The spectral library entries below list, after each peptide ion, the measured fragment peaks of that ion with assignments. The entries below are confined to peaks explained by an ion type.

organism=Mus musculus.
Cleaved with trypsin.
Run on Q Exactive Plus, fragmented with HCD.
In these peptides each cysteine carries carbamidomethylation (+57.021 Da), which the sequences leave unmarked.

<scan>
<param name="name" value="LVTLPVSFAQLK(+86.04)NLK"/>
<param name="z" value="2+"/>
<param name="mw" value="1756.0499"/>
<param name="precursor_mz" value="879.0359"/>
<mz_values>129.103 147.113 169.134 183.114 185.165 187.145 197.129 200.104 201.124 211.145 213.160 215.140 235.108 260.197 266.150 284.161 296.198 310.213 314.208 328.223 329.183 347.170 357.215 374.241 409.282 411.262 431.230 434.203 442.267 456.285 502.268 571.344 588.374 630.327 665.891 666.393 701.457 812.496 829.518 900.556 1047.625 1134.656 1233.722 1313.749 1330.777</mz_values>
<intensity_values>40 48 404 45 614 311 217 40 79 61 858 87 43 44 53 167 999 54 742 71 59 42 57 174 94 41 56 51 76 40 92 39 266 167 48 54 208 74 142 222 131 400 95 61 609</intensity_values>
<ion>"y1-H2O" "y1" "internal-PV-CO" "internal-VT-H2O" "a2" "internal-TL-CO" "internal-PV" "internal-AQ" "internal-VT" "internal-LP" "b2" "internal-TL" "internal-SF" "y2" "internal-PVS-H2O" "internal-PVS" "b3-H2O" "internal-LPV" "b3" "internal-LK(+86.04)" "internal-K(+86.04)N" "internal-FAQ" "y3-NH3" "y3" "b4-H2O" "internal-VTLP" "internal-PVSF" "internal-SFAQ" "y7-NH3++" "internal-QLK(+86.04)" "internal-PVSFA" "y4-NH3" "y4" "internal-PVSFAQ" "y11++" "y11++ iso1" "y5" "y6-NH3" "y6" "y7" "y8" "y9" "y10" "y11-NH3" "y11"</ion>
</scan>
ID confidence: probable